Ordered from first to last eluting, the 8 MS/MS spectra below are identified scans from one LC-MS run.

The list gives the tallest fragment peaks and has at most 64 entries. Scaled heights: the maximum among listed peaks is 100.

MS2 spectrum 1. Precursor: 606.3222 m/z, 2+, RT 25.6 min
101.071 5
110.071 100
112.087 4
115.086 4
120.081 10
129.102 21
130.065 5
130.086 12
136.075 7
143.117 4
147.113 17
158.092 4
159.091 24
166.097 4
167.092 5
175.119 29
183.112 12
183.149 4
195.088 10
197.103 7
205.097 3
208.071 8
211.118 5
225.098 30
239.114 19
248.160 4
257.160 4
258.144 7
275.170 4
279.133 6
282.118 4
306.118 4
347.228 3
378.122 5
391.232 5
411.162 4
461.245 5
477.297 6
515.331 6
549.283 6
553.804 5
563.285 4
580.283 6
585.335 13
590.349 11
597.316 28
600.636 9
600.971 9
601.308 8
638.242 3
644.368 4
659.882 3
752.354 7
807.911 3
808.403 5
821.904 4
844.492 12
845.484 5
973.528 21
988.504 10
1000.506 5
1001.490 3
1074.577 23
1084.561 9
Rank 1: HTESLELQVR
Probability: 99%
Taxon: Homo sapiens
Residues whose order the peaks leave open: S4-L5, L7-V9
Peak annotations: {"175.119": "y1", "515.331": "y4", "644.368": "y5", "844.492": "y7", "973.528": "y8", "1074.577": "y9", "239.114": "b2", "158.092": "y1-NH3", "257.160": "y2-NH3", "211.118": "a2", "597.316": "precursor-H2O++", "101.071": "imm. Q", "110.071": "imm. H", "112.087": "imm. R-NH3"}

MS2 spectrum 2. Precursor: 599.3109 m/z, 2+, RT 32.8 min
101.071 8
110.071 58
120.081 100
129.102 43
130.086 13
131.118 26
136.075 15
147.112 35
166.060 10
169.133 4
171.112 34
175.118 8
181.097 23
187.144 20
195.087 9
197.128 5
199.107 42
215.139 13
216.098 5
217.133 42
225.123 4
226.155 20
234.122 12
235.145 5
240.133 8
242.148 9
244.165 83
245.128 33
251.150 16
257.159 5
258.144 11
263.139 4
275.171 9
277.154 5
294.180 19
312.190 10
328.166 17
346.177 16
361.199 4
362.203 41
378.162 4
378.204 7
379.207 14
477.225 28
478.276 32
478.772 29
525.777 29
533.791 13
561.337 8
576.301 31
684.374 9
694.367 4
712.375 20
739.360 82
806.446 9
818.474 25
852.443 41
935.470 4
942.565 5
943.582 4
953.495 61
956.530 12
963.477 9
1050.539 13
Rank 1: FPTIYVDSQK
Probability: 99%
Taxon: Homo sapiens
Residues whose order the peaks leave open: none
Peak annotations: {"147.112": "y1", "275.171": "y2", "362.203": "y3", "477.225": "y4", "576.301": "y5", "739.360": "y6", "852.443": "y7", "953.495": "y8", "1050.539": "y9", "525.777": "y9++", "245.128": "b2", "346.177": "b3", "129.102": "y1-H2O", "130.086": "y1-NH3", "257.159": "y2-H2O", "258.144": "y2-NH3", "935.470": "y8-H2O", "328.166": "b3-H2O", "217.133": "a2", "171.112": "internal PT-CO", "181.097": "internal PT-H2O", "187.144": "internal TI-CO", "197.128": "internal TI-H2O", "199.107": "internal PT", "215.139": "internal TI", "216.098": "internal SQ", "235.145": "internal YV-CO", "263.139": "internal YV", "277.154": "internal IY", "294.180": "internal PTI-H2O", "312.190": "internal PTI", "378.204": "internal TIY", "101.071": "imm. Q", "120.081": "imm. F", "136.075": "imm. Y"}

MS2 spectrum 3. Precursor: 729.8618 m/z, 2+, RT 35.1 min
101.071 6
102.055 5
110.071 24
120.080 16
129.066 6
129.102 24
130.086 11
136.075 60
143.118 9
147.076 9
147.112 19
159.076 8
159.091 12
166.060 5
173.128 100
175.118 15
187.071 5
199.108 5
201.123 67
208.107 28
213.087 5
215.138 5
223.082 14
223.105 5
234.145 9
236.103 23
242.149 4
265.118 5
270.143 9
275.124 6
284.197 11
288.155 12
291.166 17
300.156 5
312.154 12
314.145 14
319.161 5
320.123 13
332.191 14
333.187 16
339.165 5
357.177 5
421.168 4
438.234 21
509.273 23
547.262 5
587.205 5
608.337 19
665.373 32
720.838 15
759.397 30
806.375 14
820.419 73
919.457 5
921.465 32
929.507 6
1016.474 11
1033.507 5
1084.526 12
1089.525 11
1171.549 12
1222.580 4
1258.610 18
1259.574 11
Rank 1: SLSSYTPDVAFGSK
Probability: 99%
Taxon: Homo sapiens
Residues whose order the peaks leave open: S1-L2, P7-D8
Peak annotations: {"147.112": "y1", "234.145": "y2", "291.166": "y3", "438.234": "y4", "509.273": "y5", "608.337": "y6", "820.419": "y8", "921.465": "y9", "1084.526": "y10", "201.123": "b2", "288.155": "b3", "129.102": "y1-H2O", "130.086": "y1-NH3", "270.143": "b3-H2O", "357.177": "b4-H2O", "173.128": "a2", "199.108": "internal TP", "213.087": "internal PD", "265.118": "internal YT", "312.154": "internal PDV", "120.080": "imm. F", "136.075": "imm. Y"}

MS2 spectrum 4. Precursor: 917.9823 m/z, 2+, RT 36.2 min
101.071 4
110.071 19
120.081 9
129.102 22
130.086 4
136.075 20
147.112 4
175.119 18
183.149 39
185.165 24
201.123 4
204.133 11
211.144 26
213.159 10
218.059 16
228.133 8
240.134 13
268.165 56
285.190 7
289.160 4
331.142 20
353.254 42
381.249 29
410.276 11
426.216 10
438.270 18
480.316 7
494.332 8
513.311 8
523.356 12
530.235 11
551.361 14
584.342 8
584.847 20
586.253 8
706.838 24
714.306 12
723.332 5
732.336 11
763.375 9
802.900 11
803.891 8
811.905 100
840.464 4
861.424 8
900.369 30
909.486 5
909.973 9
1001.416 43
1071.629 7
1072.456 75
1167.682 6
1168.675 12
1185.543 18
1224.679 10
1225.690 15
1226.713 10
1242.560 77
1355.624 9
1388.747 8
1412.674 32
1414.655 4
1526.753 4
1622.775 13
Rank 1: LVPLGIGIATGEQC(cam)HNR
Probability: 99%
Taxon: Homo sapiens
Residues whose order the peaks leave open: G11-E12
Peak annotations: {"175.119": "y1", "289.160": "y2", "426.216": "y3", "586.253": "y4", "714.306": "y5", "900.369": "y7", "1001.416": "y8", "1072.456": "y9", "1185.543": "y10", "1242.560": "y11", "1355.624": "y12", "1412.674": "y13", "706.838": "y13++", "763.375": "y14++", "1622.775": "y15", "811.905": "y15++", "861.424": "y16++", "213.159": "b2", "480.316": "b5", "802.900": "y15-H2O++", "185.165": "a2", "183.149": "internal PL-CO", "211.144": "internal PL", "228.133": "internal GIG", "268.165": "internal PLG", "381.249": "internal PLGI", "438.270": "internal PLGIG", "101.071": "imm. Q", "110.071": "imm. H"}

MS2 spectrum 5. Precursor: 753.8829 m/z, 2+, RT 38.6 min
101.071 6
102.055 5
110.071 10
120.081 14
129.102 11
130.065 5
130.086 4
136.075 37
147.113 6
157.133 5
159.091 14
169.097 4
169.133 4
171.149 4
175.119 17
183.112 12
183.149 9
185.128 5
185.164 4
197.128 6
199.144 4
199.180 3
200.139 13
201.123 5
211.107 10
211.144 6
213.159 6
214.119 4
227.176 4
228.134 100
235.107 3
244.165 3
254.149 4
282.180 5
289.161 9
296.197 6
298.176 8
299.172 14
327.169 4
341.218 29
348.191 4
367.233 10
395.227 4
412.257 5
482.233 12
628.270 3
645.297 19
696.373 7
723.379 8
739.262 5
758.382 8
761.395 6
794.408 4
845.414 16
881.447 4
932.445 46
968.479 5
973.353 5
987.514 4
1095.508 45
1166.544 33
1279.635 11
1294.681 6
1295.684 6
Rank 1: LNLAYSSIYGSYR
Probability: 99%
Taxon: Homo sapiens
Residues whose order the peaks leave open: L1-N2, G10-Y12
Peak annotations: {"175.119": "y1", "482.233": "y4", "645.297": "y5", "758.382": "y6", "845.414": "y7", "932.445": "y8", "1095.508": "y9", "1166.544": "y10", "1279.635": "y11", "228.134": "b2", "341.218": "b3", "412.257": "b4", "628.270": "y5-NH3", "211.107": "b2-NH3", "395.227": "b4-NH3", "200.139": "a2", "157.133": "internal LA-CO", "183.112": "internal SI-H2O", "185.128": "internal LA", "201.123": "internal SI", "235.107": "internal AY", "299.172": "internal NLA", "348.191": "internal LAY", "136.075": "imm. Y"}

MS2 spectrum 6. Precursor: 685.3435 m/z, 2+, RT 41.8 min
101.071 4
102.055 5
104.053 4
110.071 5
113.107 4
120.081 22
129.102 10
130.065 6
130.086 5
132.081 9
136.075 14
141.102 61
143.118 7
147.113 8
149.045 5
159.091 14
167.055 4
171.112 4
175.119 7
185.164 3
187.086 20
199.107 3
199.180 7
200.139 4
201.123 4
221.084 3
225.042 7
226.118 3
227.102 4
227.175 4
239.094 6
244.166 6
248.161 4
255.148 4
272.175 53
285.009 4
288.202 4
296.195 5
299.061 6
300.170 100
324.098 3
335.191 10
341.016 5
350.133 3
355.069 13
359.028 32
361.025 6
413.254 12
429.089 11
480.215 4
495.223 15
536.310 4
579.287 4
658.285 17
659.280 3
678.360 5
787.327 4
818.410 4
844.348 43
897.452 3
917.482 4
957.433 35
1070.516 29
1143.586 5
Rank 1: LWILGEYC(cam)STK
Probability: 99%
Taxon: Homo sapiens
Residues whose order the peaks leave open: L1-W2
Peak annotations: {"147.113": "y1", "248.161": "y2", "335.191": "y3", "495.223": "y4", "658.285": "y5", "787.327": "y6", "844.348": "y7", "957.433": "y8", "1070.516": "y9", "300.170": "b2", "413.254": "b3", "129.102": "y1-H2O", "130.086": "y1-NH3", "272.175": "a2", "143.118": "internal LG-CO", "171.112": "internal LG", "199.180": "internal IL-CO", "227.175": "internal IL", "350.133": "internal GEY", "102.055": "imm. E", "136.075": "imm. Y", "159.091": "imm. W"}

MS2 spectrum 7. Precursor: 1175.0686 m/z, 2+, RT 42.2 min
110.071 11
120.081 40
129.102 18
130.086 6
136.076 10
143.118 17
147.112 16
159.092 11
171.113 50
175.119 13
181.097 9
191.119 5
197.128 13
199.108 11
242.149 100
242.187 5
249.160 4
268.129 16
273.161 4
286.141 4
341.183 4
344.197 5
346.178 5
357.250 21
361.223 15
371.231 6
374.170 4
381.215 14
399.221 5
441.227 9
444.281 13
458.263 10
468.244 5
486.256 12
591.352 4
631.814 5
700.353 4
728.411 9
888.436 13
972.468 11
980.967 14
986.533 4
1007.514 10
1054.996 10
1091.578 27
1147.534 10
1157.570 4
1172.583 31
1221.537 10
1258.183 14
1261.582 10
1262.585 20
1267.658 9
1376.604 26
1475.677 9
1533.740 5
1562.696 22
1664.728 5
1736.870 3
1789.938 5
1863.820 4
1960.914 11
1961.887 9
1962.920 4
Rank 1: GIAFPTSISVN(deam)NC(cam)VC(cam)HFSPLK
Probability: 85%
Next best: GIAFPTSISVNN(deam)C(cam)VC(cam)HFSPLK (15%)
The site of the modification is ambiguous.
Taxon: Homo sapiens
Residues whose order the peaks leave open: G1-I2, P5-I8, C13-V14, P19-L20
Peak annotations for the first candidate: {"147.112": "y1", "357.250": "y3", "444.281": "y4", "591.352": "y5", "728.411": "y6", "888.436": "y7", "1147.534": "y9", "1261.582": "y10", "1376.604": "y11", "1475.677": "y12", "1562.696": "y13", "1960.914": "y17", "980.967": "y17++", "171.113": "b2", "242.149": "b3", "129.102": "y1-H2O", "130.086": "y1-NH3", "242.187": "y2-H2O", "972.468": "y17-NH3++", "143.118": "a2", "181.097": "internal PT-H2O", "199.108": "internal PT", "268.129": "internal PTS-H2O", "286.141": "internal PTS", "346.178": "internal FPT", "399.221": "internal PTSI", "486.256": "internal PTSIS", "110.071": "imm. H", "120.081": "imm. F"}

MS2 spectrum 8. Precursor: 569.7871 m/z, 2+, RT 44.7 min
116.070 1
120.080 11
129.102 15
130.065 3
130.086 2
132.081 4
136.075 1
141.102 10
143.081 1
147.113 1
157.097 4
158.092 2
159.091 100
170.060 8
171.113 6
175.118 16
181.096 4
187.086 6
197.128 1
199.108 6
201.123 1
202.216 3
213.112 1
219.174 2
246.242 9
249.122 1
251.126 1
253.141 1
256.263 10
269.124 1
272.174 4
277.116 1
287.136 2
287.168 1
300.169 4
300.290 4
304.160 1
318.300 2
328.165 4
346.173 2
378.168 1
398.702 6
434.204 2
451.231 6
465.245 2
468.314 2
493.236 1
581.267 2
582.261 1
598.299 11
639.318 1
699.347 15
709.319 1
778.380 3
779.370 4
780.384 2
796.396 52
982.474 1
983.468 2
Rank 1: (carb)-LWPTFFER
Probability: 99%
Taxon: Homo sapiens
Residues whose order the peaks leave open: none
Peak annotations: {"175.118": "y1", "304.160": "y2", "451.231": "y3", "598.299": "y4", "699.347": "y5", "796.396": "y6", "398.702": "y6++", "982.474": "y7", "157.097": "b1", "158.092": "y1-NH3", "287.136": "y2-NH3", "434.204": "y3-NH3", "581.267": "y4-NH3", "778.380": "y6-H2O", "779.370": "y6-NH3", "129.102": "a1", "171.113": "internal PT-CO", "181.096": "internal PT-H2O", "199.108": "internal PT", "249.122": "internal TF", "277.116": "internal FE", "328.165": "internal PTF-H2O", "346.173": "internal PTF", "120.080": "imm. F", "159.091": "imm. W"}

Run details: This sample is of Homo sapiens origin. Experimental condition: run type: fraction series; strain: HCCLM3; material: cells; health: hepatocellular carcinoma; method: Q Exactive, data-dependent LC-MS/MS. Ions fragmented via HCD.